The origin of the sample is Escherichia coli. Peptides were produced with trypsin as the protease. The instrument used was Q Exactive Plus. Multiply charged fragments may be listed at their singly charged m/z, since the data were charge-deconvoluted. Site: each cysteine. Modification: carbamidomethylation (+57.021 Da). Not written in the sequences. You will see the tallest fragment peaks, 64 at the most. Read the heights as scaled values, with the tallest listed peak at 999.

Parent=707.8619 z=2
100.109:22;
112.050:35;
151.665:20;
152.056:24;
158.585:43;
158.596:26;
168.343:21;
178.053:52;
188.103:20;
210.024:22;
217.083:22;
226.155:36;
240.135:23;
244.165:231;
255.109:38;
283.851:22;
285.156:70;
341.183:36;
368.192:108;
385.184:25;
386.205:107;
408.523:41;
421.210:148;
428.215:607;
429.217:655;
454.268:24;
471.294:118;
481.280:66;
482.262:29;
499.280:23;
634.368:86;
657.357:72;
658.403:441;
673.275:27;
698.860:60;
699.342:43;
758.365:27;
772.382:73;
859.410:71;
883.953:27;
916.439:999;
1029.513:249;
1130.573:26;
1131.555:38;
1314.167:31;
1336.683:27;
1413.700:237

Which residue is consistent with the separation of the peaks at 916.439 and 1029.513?
Subtraction gives 113.074, which matches the residue mass of leucine or isoleucine (L/I) (113.084).

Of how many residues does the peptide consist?
The peptide has 14 residues.

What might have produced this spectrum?
#1 LGNTLGSDGENLPK, 0.99

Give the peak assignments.
226.16 y2-H2O
244.17 y2
285.16 b3
368.19 b4-H2O
386.21 b4
421.21 y8-H2O(2+)
454.27 y4-NH3
471.29 y4
481.28 b5-H2O
482.26 b5-NH3
499.28 b5
657.36 y6
698.86 parent-H2O(2+)
699.34 parent-NH3(2+)
758.37 b8
772.38 y7
859.41 y8
916.44 y9
1029.51 y10
1130.57 y11

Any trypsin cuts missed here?
No missed cleavages.